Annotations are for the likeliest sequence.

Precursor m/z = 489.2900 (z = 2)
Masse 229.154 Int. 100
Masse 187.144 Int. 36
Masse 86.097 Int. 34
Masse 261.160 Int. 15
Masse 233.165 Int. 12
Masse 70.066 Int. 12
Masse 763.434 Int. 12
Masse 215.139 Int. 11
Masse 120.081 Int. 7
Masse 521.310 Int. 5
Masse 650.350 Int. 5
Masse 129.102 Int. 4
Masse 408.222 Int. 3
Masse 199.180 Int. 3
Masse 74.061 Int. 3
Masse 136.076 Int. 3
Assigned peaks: {"408.222": "y4", "521.310": "y5 +L", "261.160": "y5++", "650.350": "y6 +E", "763.434": "y7 +I", "215.139": "b2 +TL", "129.102": "y1-H2O", "74.061": "a1", "187.144": "a2", "86.097": "imm L/I", "120.081": "imm F"}
Suggested sequence: TLIELGGFK
Chance of being right: 0.99
Could also be: n/a
Formula: C46H76N10O13
Calculated mass: 976.5593 Da
Mass error: +6.2 ppm
Bonds covered: 4 of 8
Source protein: Probable GMP synthase [glutamine-hydrolyzing] (gmps-1, Q09580)
Protein positions: 96-104
Species: Caenorhabditis elegans
Precursor neutral mass: 976.565 Da

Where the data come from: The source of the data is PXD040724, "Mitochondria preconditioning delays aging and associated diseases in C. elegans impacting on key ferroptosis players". Material from Caenorhabditis elegans was analysed. The study asks whether mild iron depletion, through frataxin silencing or the iron chelator bipyridine, protects C. elegans against hypoxia-, age- and proteotoxicity-induced neuromuscular decline, possibly by counteracting ferroptosis. Proteomics of worm lysates was used to examine the mechanism. Experimental condition: material: whole worms; extract: tryptic digest of worm lysate. The digestion used trypsin. Recorded on Q Exactive.